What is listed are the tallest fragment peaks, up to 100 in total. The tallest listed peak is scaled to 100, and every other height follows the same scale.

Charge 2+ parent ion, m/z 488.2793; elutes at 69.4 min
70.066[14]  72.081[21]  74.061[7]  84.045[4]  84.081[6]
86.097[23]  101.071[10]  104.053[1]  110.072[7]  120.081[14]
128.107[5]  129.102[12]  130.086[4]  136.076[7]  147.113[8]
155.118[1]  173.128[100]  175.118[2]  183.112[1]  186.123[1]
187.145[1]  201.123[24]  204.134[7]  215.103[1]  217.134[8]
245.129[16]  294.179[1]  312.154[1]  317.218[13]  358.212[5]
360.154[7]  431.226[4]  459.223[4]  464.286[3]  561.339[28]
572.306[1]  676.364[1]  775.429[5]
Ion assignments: Imm-P 70.066, Imm-V 72.081, a1 74.061, Imm-K-NH3 84.081, Imm-L/I 86.097, Imm-F 120.081, y1-H2O 129.102, y1-NH3 130.086, y1 147.113, a2 173.128, b2-H2O 183.112, y2-H2O 186.123, b2 201.123, y2 204.134, int. VD 215.103, int. PF-CO 217.134, int. PF 245.129, int. VDP 312.154, y3 317.218, int. PFI 358.212, int. DPF 360.154, int. VDPF 459.223, y4 464.286, y5 561.339, y6 676.364, y7 775.429
Putative peptide: TVVDPFIGK, 0.99
Monoisotopic mass: 974.5437 Da
Precursor error: +0.4 ppm
Intensity explained: 88%
Backbone bonds with an ion: 7 of 8
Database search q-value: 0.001

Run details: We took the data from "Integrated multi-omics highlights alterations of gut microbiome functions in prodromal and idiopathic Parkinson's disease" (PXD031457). The sample: organism: human gut metagenome; material: feces. Protease: trypsin. Instrument of acquisition: Q Exactive HF.